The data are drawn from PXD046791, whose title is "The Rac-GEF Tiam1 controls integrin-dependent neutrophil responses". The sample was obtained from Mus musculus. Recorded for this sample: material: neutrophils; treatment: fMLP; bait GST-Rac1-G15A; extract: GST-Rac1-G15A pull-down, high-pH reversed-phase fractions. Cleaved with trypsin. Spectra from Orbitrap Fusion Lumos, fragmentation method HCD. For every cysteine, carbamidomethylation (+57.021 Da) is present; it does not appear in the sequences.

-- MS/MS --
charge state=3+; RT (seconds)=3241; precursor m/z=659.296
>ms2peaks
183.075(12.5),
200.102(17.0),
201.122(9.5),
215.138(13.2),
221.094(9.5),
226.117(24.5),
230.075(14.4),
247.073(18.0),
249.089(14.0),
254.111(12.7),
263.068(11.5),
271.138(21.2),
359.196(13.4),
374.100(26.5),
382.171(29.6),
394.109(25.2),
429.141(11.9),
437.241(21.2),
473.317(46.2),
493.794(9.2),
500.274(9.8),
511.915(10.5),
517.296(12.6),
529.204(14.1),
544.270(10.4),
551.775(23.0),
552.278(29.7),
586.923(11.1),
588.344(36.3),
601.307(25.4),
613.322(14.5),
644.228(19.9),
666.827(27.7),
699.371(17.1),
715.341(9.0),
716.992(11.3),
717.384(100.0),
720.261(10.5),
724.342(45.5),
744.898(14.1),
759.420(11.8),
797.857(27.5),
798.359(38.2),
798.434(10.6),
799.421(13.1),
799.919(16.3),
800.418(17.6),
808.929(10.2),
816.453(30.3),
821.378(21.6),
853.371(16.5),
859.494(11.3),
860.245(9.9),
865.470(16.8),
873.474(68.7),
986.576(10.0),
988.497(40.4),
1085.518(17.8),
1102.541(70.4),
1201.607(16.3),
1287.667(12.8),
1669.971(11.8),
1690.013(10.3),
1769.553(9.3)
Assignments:
717.38  y6
1102.54  y10
873.47  y8
473.32  y4
724.34  y13++
988.50  y9
798.36  y14++ isotope
588.34  y5
816.45  y7
552.28  y10++ isotope
382.17  b4
666.83  y12++
797.86  y14++
601.31  y11++
394.11  internal-M(+15.99)DM
226.12  a3
551.78  y10++
437.24  y8++
271.14  internal-AAQ
644.23  b6
247.07  internal-DM
1085.52  y10-NH3
699.37  y6-H2O
200.10  internal-AQ
853.37  y15-NH3++
1201.61  y11
230.08  internal-ND
529.20  b5
359.20  y6++
799.42  y7-NH3
254.11  b3
183.08  b2
263.07  internal-M(+15.99)D
798.43  y7-H2O
715.34  y13-H2O++
Best candidate: (-18.01)-EAAQM(+15.99)DMVNDGVEDLRGK
Confidence: moderate, 75%
Runners-up: none
Neutral mass: 1974.866 Da